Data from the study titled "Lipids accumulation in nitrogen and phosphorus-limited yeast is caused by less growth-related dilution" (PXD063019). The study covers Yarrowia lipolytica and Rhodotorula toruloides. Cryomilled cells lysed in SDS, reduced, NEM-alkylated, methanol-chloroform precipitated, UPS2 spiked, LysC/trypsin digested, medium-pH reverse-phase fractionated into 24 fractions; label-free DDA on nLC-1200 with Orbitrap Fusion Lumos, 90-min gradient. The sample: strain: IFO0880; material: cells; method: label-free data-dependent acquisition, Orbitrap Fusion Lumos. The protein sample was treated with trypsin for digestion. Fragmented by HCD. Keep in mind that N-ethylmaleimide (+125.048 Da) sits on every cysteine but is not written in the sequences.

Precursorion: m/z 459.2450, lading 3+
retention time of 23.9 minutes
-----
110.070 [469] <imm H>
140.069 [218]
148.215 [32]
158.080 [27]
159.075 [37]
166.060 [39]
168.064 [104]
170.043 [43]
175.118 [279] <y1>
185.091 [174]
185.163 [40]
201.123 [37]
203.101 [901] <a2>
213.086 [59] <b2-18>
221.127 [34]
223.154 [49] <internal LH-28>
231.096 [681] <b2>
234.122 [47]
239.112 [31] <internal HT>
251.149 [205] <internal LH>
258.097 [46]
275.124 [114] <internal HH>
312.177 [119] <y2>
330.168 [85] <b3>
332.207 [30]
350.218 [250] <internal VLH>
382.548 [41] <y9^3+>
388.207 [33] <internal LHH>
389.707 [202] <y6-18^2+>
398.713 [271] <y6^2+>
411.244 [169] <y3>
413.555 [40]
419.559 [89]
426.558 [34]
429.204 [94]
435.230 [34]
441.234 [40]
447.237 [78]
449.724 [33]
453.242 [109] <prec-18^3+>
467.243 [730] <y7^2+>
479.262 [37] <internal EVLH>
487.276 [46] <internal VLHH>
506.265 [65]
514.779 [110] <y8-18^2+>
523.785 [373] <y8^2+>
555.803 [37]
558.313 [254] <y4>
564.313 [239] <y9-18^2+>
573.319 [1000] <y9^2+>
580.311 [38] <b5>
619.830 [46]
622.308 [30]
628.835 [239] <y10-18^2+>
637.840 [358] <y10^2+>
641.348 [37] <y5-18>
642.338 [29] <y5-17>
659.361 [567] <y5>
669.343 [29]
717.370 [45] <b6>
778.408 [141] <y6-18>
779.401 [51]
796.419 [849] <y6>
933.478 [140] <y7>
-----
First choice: TEVLHHTFVHR (99%)
PTMs: none; Molecular formula: C62H94N20O16; Calculated mass: 1374.7157 Da; Order taken from the database: none